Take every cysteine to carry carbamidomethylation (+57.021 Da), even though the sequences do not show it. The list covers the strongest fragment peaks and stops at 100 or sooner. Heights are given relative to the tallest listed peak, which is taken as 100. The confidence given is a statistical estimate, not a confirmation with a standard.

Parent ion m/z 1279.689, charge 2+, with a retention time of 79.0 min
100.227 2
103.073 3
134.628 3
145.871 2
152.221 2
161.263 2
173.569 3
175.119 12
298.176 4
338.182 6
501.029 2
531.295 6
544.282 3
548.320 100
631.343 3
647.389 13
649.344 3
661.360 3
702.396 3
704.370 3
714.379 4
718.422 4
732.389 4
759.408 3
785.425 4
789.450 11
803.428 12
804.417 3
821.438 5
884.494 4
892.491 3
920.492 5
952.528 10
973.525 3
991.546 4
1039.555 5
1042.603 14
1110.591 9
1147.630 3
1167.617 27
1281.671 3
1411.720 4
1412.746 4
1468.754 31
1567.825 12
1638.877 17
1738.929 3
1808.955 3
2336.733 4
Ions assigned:
175.12,y1 +R
338.18,y2 +Y
548.32,y4 +PL
647.39,y5 +V
718.42,y6 +A
789.45,y7 +A
952.53,y8 +Y
1039.56,y9 +S
1110.59,y10 +A
1167.62,y11 +G
1411.72,y13 +ML
1468.75,y14 +G
1567.83,y15 +V
1638.88,y16 +A
1808.96,y18 +AV
821.44,b8
920.49,b9 +V
991.55,b10 +A
1147.63,b12 +VG
531.30,y4-NH3
298.18,b3-H2O
661.36,b6-H2O
732.39,b7-H2O
803.43,b8-H2O
973.53,b10-H2O
Call: TTLTYVAAVAVGMLGASYAAVPLYR
Match probability: 99%
PTMs: none | Molecular formula: C118H188N28O33S | Explained intensity: 79% | Bond coverage: 16 of 24 | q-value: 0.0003 | Source protein: Cytochrome c oxidase assembly protein COX11, mitochondrial (COX11, Q9Y6N1) | Position in protein: 94-118 | Order not shown by the fragments: T1-A7, M13-L14, P22-L23

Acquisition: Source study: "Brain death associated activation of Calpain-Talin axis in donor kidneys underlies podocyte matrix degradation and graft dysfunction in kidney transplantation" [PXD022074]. The sample was obtained from Homo sapiens. The sample: run type: fraction series; material: kidney cortex biopsy, pooled; fraction: gel slice 20. The peptides come from proteins digested with trypsin. Spectra were acquired on Q Exactive HF.